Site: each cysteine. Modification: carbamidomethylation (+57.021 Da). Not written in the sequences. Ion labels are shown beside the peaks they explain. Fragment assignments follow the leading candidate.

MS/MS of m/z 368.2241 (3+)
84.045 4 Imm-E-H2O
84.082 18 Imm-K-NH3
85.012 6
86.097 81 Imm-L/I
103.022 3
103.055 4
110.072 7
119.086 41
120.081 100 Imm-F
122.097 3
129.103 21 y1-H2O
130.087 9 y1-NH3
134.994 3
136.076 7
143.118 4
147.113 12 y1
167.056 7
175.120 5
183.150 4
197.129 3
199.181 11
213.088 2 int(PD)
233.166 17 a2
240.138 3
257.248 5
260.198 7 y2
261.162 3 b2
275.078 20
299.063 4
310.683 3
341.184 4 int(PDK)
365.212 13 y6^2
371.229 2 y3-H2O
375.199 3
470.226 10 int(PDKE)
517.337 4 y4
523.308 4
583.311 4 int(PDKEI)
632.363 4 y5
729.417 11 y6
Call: FILPDKEIK
Probability correct: 0.99
Chemical formula: C53H87N11O14
Theoretical neutral mass: 1101.6434 Da
Error: +6.4 ppm
Share of listed intensity explained: 69%
Precursor neutral mass: 1101.650 Da
Order taken from the database: F1-I2, K6-E7

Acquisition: Organisms in this study: Candidatus Kuenenia stuttgartensis and Candidatus Brocadia sapporoensis. The study characterises the surface-layer protein glycosylation of anammox bacteria, mainly Ca. Kuenenia stuttgartiensis, using a new untargeted glycoproteomics approach that bins glycan masses from high-resolution shotgun proteomics data. Enrichment culture biomass and a gel-isolated putative surface-layer protein of Ca. Brocadia sapporoensis were analysed. The sample: material: enrichment culture biomass. Digestion was done with trypsin. The measurements used Q Exactive as the mass spectrometer and HCD for fragmentation.